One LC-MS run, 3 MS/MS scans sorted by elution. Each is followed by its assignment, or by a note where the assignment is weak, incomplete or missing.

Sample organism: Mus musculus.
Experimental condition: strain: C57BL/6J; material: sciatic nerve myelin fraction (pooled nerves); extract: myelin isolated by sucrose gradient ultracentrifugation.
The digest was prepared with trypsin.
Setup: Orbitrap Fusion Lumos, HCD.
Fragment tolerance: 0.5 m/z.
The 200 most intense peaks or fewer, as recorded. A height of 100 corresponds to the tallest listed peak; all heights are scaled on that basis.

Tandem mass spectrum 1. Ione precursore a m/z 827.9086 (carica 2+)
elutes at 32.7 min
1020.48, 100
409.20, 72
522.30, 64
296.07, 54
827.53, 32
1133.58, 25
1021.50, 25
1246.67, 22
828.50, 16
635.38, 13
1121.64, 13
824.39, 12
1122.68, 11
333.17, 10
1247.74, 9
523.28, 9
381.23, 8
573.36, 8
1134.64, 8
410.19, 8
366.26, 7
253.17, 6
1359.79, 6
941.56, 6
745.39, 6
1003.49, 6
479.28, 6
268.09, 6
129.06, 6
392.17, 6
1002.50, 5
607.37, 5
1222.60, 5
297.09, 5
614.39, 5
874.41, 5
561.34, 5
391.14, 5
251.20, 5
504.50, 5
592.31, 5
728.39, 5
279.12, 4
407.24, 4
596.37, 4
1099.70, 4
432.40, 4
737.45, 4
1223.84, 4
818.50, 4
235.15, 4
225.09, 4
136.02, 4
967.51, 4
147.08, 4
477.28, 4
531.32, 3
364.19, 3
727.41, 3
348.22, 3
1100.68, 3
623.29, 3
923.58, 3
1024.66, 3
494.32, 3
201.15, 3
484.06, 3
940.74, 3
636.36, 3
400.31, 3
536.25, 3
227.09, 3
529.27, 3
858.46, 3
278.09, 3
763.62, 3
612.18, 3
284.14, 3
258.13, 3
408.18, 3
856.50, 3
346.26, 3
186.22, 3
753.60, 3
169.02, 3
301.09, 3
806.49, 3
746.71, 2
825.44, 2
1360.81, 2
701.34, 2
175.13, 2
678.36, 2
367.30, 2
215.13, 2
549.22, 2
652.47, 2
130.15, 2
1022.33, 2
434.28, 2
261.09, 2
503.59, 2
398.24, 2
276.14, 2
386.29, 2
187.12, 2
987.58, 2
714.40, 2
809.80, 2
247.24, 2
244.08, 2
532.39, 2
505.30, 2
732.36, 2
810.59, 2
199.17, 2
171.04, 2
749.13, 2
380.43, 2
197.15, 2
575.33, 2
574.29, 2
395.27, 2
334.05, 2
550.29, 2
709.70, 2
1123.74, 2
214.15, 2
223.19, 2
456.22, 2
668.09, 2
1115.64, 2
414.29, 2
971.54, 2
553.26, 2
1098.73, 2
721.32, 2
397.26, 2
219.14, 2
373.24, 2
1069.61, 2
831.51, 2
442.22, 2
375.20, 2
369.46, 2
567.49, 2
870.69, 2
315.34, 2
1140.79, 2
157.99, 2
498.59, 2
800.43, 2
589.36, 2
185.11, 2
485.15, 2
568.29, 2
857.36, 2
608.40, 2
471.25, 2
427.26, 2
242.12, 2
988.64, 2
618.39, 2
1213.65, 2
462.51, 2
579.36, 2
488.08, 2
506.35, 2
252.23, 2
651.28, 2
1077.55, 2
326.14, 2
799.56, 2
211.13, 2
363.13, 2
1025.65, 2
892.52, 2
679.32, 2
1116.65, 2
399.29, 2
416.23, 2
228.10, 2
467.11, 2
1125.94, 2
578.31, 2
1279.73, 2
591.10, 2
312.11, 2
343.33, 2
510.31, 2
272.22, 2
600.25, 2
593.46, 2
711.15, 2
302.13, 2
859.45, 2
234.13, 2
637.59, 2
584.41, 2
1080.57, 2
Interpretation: [+43.0058]-DHLLIPVSNSEMEK - very likely
Neutral mass: 1653.803 Da
Labelled peaks:
* 147.08 = y1
* 258.13 = y2-H2O
* 268.09 = a2
* 276.14 = y2
* 278.09 = b2-H2O
* 296.07 = b2
* 381.23 = a3
* 391.14 = b3-H2O
* 407.24 = y3
* 409.20 = b3
* 410.19 = b3 iso1
* 494.32 = a4
* 522.30 = b4
* 523.28 = b4 iso1
* 536.25 = y4
* 607.37 = a5
* 623.29 = y5
* 635.38 = b5
* 636.36 = b5 iso1
* 714.40 = b6-H2O
* 732.36 = b6
* 737.45 = y6
* 824.39 = y7
* 825.44 = y7 iso1
* 1002.50 = y9-H2O
* 1003.49 = y9-NH3
* 1020.48 = y9
* 1021.50 = y9 iso1
* 1133.58 = y10
* 1134.64 = y10 iso1
* 1246.67 = y11
* 1247.74 = y11 iso1
* 1359.79 = y12
* 1360.81 = y12 iso1

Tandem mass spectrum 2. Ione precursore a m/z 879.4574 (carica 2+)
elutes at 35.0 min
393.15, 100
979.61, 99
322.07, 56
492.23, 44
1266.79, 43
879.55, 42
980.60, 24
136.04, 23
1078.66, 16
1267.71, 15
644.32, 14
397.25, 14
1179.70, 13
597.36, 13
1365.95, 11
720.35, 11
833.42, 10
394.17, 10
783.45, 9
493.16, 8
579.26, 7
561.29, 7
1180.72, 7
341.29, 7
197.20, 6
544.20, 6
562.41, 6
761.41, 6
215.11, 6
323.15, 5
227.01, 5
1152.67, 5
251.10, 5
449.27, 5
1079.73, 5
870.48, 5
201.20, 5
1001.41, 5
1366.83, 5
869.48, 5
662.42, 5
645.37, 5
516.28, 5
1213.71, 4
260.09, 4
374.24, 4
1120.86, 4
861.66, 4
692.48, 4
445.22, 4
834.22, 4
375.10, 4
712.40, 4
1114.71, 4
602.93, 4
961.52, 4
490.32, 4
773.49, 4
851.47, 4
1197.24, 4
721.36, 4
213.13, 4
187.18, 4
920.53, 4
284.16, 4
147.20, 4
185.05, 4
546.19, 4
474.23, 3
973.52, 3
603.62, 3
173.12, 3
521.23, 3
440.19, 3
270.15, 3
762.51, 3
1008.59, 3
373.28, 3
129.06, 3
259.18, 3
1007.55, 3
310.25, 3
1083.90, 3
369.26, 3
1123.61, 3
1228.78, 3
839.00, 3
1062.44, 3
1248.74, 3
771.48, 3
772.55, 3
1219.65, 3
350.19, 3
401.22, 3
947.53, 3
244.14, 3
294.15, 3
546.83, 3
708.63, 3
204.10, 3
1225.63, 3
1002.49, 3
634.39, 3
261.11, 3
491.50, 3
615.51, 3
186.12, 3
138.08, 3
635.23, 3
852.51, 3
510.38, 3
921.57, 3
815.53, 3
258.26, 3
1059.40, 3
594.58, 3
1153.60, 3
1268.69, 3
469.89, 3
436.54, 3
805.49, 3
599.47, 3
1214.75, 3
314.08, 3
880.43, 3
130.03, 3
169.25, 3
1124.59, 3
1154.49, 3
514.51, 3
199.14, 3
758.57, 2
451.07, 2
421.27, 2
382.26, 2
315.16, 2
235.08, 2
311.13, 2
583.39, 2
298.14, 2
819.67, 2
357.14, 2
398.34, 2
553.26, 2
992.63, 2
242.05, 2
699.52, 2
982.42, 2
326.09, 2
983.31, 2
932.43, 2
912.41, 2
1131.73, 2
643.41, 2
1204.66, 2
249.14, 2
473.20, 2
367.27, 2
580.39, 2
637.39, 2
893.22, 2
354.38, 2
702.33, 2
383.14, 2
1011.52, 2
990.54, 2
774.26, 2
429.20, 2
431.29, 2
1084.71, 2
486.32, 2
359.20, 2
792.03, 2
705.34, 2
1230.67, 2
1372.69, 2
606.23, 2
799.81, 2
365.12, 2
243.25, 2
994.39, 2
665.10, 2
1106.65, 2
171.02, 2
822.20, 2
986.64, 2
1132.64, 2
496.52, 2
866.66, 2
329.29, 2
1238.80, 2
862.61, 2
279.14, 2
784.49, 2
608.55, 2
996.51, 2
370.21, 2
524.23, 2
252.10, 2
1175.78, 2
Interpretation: [+43.0058]-DYAVSTVPVADSLHLK - likely
Neutral mass: 1756.900 Da
Labelled peaks:
* 136.04 = Y immonium
* 147.20 = y1
* 294.15 = a2
* 322.07 = b2
* 365.12 = a3
* 393.15 = b3
* 394.17 = b3 iso1
* 397.25 = y3
* 398.34 = y3 iso1
* 474.23 = b4-H2O
* 492.23 = b4
* 493.16 = b4 iso1
* 510.38 = y4
* 561.29 = b5-H2O
* 579.26 = b5
* 597.36 = y5
* 712.40 = y6
* 761.41 = b7-H2O
* 762.51 = b7-H2O iso1
* 783.45 = y7
* 784.49 = y7 iso1
* 961.52 = y9-H2O
* 979.61 = y9
* 980.60 = y9 iso1
* 1078.66 = y10
* 1079.73 = y10 iso1
* 1179.70 = y11
* 1180.72 = y11 iso1
* 1266.79 = y12
* 1267.71 = y12 iso1
* 1365.95 = y13
* 1366.83 = y13 iso1

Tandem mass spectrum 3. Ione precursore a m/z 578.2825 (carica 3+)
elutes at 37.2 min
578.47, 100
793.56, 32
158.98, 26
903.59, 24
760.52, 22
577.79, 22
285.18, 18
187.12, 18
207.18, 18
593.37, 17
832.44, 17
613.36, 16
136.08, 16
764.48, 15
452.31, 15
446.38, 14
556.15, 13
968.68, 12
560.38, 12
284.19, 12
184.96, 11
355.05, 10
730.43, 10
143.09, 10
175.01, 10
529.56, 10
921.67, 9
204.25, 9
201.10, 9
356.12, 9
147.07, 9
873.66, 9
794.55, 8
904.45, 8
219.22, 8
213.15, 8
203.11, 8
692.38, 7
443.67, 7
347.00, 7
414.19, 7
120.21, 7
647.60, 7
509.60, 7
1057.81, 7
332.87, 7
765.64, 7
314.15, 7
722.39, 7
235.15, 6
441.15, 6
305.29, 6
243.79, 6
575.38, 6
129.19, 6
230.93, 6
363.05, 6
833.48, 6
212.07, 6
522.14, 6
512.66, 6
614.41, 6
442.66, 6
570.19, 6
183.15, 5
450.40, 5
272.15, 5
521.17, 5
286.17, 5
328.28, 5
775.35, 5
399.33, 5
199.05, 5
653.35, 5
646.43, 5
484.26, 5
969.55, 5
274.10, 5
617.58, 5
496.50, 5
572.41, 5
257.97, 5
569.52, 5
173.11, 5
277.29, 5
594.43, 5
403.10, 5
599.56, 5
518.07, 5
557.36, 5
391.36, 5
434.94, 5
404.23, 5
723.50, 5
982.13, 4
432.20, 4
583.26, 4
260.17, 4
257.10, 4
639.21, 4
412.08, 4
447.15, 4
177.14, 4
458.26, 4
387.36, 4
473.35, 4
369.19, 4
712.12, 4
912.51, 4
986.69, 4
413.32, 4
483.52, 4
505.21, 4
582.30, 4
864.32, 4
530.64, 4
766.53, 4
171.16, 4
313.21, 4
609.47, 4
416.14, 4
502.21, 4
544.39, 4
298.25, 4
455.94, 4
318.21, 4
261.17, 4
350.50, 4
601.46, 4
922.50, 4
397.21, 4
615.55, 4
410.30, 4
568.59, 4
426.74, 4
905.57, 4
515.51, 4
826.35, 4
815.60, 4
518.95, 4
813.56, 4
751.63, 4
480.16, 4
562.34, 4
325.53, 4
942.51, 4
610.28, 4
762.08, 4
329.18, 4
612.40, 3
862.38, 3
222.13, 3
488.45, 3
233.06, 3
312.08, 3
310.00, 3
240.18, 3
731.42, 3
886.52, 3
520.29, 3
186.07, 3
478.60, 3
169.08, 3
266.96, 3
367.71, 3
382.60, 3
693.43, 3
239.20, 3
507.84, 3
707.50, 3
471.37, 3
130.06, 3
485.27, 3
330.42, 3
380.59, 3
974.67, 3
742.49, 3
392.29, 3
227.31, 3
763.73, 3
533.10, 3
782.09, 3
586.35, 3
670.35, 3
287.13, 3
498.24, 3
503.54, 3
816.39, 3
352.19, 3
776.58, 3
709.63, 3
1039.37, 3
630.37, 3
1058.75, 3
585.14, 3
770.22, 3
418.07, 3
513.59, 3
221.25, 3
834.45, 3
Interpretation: DSEADVLVAGEAELEGK as its M+1 isotope - near certain
Neutral mass: 1731.826 Da (M+1 peak)
Labelled peaks:
* 147.07 = y1
* 175.01 = a2
* 203.11 = b2
* 204.25 = y2
* 446.38 = y4
* 452.31 = y9++
* 575.38 = y5
* 646.43 = y6
* 730.43 = b7
* 731.42 = b7 iso1
* 775.35 = y7
* 793.56 = b16++
* 832.44 = y8
* 833.48 = y8 iso1
* 903.59 = y9
* 904.45 = y9 iso1